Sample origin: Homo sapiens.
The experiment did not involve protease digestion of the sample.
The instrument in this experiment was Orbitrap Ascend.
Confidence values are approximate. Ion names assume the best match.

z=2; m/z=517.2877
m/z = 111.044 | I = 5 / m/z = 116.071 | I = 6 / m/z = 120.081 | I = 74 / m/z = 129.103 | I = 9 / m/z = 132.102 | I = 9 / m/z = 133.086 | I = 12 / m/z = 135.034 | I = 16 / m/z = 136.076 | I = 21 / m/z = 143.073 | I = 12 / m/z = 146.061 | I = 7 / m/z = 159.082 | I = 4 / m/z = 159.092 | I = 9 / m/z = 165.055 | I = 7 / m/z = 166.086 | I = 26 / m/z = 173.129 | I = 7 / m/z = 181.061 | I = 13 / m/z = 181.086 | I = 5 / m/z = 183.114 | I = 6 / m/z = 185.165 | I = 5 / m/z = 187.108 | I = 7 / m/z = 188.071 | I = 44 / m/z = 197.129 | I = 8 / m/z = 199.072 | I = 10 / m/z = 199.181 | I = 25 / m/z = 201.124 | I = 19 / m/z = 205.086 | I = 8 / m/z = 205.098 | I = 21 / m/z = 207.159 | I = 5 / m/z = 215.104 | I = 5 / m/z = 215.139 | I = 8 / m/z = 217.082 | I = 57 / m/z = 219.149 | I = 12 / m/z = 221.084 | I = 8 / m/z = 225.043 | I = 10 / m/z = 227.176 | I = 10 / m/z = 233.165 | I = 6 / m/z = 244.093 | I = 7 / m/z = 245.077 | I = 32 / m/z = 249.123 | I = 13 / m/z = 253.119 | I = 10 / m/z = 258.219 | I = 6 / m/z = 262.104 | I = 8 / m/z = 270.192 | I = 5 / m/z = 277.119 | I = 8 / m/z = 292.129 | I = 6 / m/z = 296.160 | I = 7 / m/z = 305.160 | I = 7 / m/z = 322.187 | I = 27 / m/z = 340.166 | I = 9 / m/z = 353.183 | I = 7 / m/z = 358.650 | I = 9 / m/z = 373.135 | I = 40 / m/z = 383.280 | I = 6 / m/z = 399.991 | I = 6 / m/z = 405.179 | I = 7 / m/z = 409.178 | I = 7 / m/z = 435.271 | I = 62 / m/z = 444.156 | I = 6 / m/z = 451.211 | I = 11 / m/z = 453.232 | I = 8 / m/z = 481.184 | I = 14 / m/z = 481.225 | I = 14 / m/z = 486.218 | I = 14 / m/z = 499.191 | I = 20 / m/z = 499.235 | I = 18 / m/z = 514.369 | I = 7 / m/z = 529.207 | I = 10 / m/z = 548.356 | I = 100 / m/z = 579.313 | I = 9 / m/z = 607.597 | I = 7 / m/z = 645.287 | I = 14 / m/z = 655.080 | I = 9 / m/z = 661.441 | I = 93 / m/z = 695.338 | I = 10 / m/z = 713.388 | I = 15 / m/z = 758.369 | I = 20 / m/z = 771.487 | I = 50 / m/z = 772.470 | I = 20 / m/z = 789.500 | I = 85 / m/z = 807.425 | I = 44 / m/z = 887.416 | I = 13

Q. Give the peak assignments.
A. 166.086 y(1)+ +F; 322.187 y(2)+ +R; 435.271 y(3)+ +L; 548.356 y(4)+ +L; 661.441 y(5)+ +L; 789.500 y(6)+ +Q; 245.077 b(2)+ +DE; 373.135 b(3)+ +Q; 486.218 b(4)+ +L; 305.160 y(2)-NH3+; 772.470 y(6)-NH3+; 217.082 a(2)+; 199.181 internal-LL-CO; 227.176 internal-LL; 270.192 internal-LR; 383.280 internal-LLR; 120.081 imm(F)

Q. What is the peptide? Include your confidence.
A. DEQLLLRF
Assignment confidence: firm
Alternative assignments: none

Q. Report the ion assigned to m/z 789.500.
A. That's y(6)+ at m/z 789.500, in other words the last 6 residues (QLLLRF), charge 1+.

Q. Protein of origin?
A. Fermitin family homolog 1 (FERMT1, Q9BQL6), residues 265 to 272.

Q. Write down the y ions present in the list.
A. y1, y2, y3, y4, y5 and y6.